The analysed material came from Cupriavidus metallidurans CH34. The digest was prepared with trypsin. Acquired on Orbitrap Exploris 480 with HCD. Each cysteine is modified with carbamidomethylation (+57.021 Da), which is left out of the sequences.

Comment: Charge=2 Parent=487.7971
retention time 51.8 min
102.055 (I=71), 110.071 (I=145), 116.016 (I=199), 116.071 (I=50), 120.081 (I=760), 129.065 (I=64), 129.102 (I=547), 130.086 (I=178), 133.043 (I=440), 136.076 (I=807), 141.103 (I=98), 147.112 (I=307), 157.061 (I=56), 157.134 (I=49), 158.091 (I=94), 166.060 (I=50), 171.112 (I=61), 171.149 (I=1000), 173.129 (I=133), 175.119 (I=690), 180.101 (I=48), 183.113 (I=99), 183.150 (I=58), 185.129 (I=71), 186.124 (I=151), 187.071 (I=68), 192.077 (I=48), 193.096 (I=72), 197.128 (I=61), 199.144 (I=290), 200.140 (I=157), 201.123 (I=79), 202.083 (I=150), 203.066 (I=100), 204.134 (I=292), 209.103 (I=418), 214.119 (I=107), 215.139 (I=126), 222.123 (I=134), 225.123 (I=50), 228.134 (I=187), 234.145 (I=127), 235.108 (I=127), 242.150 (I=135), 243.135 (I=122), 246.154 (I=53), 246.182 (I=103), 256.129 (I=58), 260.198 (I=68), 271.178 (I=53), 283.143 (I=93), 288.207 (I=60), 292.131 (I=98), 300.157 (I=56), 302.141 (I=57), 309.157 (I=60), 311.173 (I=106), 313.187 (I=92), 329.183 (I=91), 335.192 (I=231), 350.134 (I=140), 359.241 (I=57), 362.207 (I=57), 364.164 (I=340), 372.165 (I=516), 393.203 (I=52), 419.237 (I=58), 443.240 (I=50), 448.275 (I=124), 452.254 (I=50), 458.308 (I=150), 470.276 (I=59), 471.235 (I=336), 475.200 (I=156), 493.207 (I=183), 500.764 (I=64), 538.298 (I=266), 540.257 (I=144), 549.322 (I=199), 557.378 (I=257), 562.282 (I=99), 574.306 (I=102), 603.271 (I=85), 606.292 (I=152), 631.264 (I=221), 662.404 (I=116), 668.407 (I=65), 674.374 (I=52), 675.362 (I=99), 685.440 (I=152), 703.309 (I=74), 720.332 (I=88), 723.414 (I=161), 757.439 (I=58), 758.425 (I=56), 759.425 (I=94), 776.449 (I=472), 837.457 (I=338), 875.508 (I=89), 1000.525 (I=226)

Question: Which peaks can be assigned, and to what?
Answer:
147.112,y1
234.145,y2
335.192,y3
448.275,y4
549.322,y5
662.404,y6
776.449,y7
875.508,y8
199.144,b2
313.187,b3
129.102,y1-18
130.086,y1-17
759.425,y7-17
171.149,a2
311.173,internal-NLT-18
329.183,internal-NLT

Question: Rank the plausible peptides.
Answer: VVNLTLTSK
Confidence: 99%
Other possibilities: none
Probably mixed in: AHYVCLNIECGK, charge 3, m/z 488.56; its peaks: y2 204.134, b2 209.103, y3 364.164, b3 372.165, b4 471.235, y4 493.207, y5 606.292, b5 631.264, y6 720.332